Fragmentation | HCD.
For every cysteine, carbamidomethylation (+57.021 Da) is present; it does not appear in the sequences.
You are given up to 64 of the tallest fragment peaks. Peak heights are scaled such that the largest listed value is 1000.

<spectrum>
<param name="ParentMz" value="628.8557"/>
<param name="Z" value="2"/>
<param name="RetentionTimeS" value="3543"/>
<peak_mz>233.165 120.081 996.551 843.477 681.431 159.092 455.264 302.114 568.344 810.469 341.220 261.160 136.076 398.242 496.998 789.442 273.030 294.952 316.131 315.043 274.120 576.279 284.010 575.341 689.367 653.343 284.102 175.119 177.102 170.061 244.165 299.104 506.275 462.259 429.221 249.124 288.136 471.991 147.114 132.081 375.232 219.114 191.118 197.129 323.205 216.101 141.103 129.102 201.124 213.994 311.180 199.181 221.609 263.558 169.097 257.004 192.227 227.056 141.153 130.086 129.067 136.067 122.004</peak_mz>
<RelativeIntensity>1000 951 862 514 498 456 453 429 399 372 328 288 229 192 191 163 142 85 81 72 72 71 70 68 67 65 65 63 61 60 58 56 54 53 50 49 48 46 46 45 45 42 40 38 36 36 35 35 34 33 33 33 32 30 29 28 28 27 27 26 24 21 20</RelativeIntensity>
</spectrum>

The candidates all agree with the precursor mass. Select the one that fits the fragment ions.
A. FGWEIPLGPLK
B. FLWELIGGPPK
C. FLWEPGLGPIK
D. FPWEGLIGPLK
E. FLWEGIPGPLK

Candidate B. Matches among the b and y ions: 1 for A, 12 for B, 7 for C, 1 for D and 7 for E.

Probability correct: 0.99
Ions assigned:
120.081	imm(F)
129.102	y1-18
130.086	y1-17
147.114	y1
159.092	imm(W)
233.165	a2
244.165	y2
261.160	b2
288.136	internal-WE-28
316.131	internal-WE
341.220	y3
398.242	y4
429.221	b3-18
455.264	y5
568.344	y6
576.279	b4
681.431	y7
689.367	b5
810.469	y8
996.551	y9